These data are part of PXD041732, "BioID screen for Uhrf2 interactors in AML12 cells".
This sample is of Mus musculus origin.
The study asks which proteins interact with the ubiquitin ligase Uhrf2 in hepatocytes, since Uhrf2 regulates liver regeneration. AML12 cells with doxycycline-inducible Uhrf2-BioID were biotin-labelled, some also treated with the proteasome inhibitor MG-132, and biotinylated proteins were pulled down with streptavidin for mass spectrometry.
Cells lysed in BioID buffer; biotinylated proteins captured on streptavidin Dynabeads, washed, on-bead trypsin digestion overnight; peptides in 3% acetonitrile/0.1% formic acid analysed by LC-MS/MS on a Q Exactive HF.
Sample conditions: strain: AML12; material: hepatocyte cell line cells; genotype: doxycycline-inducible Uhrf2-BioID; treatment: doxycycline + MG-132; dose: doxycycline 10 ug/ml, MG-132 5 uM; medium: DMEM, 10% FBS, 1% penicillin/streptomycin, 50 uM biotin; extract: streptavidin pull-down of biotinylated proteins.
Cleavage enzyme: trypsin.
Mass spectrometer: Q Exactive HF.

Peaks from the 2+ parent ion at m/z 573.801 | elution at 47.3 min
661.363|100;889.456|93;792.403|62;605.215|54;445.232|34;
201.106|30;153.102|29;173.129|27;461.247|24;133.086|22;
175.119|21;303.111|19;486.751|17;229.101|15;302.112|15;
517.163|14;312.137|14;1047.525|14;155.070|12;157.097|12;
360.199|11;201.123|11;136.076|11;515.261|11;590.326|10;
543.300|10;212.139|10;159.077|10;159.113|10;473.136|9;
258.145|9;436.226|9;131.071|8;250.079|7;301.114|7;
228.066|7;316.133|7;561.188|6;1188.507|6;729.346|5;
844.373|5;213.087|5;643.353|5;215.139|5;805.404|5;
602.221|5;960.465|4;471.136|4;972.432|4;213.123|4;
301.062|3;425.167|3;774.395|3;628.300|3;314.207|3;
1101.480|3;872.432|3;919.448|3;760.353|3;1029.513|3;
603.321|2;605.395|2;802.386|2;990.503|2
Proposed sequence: VGTPMSLTGQR (prob. 99%)
Mods: none
Molecular formula: C47H83N15O16S
Calculated mass: 1145.5863 Da
Share of listed intensity explained: 56%
Bond coverage: 8 of 10
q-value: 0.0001
Source protein: Transcription initiation factor TFIID subunit 9 (Taf9, Q8VI33)
Order taken from the database: S6-L7, G9-Q10
Annotated peaks: 175.119 y1, 360.199 y3, 461.247 y4, 661.363 y6, 792.403 y7, 889.456 y8, 445.232 y8++, 990.503 y9, 1047.525 y10, 157.097 b2, 258.145 b3, 643.353 y6-H2O, 774.395 y7-H2O, 872.432 y8-NH3, 436.226 y8-H2O++, 486.751 y9-H2O++, 1029.513 y10-H2O, 515.261 y10-H2O++, 159.077 internal GT, 201.106 internal PM-CO, 215.139 internal LT, 229.101 internal PM, 316.133 internal PMS
Probably co-isolated: TVAVYSEQDTGQMHR, charge 3, m/z 574.60; its peaks: 201.123 b2, 628.300 y5, 729.346 y6, 844.373 y7, 972.432 y8, 1101.480 y9, 1188.507 y10